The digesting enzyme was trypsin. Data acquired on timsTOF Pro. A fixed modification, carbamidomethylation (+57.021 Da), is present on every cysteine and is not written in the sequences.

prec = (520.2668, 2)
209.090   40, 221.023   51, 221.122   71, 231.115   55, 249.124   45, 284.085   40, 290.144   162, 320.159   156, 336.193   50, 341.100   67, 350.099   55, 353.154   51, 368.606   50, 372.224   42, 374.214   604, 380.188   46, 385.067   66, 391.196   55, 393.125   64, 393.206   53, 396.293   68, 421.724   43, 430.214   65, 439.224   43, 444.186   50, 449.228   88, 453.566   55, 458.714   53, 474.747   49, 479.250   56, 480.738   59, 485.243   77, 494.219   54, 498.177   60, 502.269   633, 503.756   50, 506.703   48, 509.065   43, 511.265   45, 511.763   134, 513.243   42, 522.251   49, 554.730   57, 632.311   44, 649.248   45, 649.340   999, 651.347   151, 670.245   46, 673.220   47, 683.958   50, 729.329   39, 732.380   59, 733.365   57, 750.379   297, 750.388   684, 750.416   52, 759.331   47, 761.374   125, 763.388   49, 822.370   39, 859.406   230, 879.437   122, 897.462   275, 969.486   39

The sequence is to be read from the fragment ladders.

Precursor at m/z 520.2668 and 2+, hence neutral mass 1038.519 Da.

y series | from C-terminus | start H2O + H+ (19.018):
y? 374.214: +355.196 = a gap that this step does not resolve
y? 502.269: +128.055 = Q
y? 649.340: +147.071 = F
y? 750.388: +101.048 = T
y? 897.462: +147.074 = F
End of the y ladder to MH+: 142.06 = perhaps A + A

Combined: <142.06>FTFQ<355.196>. These steps give only the mass of each gap.

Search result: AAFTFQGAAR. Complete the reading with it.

AA weighs 142.074, for the gap of 142.06.
GAAR weighs 355.197, for the gap of 355.196.
The whole peptide comes to 1038.525 Da, against 1038.519 measured.

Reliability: very high
Assignments: [(649.34, "y6"), (750.39, "y7"), (502.27, "y5"), (374.21, "y4"), (897.46, "y8"), (320.16, "internal AFT"), (879.44, "y8-H2O"), (449.23, "y8++"), (485.24, "y5-NH3"), (732.38, "y7-H2O"), (733.37, "y7-NH3"), (391.20, "b4"), (249.12, "internal FT"), (511.27, "prec-H2O++"), (632.31, "y6-NH3")]